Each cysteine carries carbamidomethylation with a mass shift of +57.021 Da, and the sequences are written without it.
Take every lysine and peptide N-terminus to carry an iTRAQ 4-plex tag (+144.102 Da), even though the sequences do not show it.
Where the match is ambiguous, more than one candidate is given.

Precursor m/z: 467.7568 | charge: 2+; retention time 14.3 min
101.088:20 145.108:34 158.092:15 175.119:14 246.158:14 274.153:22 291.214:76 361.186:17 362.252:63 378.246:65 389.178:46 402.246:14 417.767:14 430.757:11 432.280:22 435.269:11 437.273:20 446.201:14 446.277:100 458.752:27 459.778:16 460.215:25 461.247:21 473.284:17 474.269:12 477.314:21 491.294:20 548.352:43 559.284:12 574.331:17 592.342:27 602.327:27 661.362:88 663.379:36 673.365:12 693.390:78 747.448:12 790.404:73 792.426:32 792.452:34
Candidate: ESIQASR - 0.99
PTMs: only the fixed ones; Chemical formula: C35[13C]3H67N12[15N]O14; Monoisotopic mass: 933.5001 Da; Error: -1.2 ppm; Backbone bonds with an ion: 6 of 6; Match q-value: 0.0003; Observed mass: 933.499 Da
Fragment ions: 145.11 tag ion | 158.09 y1-17 | 175.12 y1 | 246.16 a1 | 274.15 b1 | 361.19 b2 | 446.28 a3 | 458.75 precursor-18^2+ | 461.25 y4 | 474.27 b3 | 574.33 y5 | 602.33 b4 | 661.36 y6 | 673.37 b5

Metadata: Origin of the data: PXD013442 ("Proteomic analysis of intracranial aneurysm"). The sample was obtained from Homo sapiens. Recorded for this sample: material: brain vessel tissue; groups in itraq mix: control and three intracranial aneurysm subgroups (pooled). The protease used was trypsin. The instrument was LTQ Orbitrap, and the fragmentation method was HCD.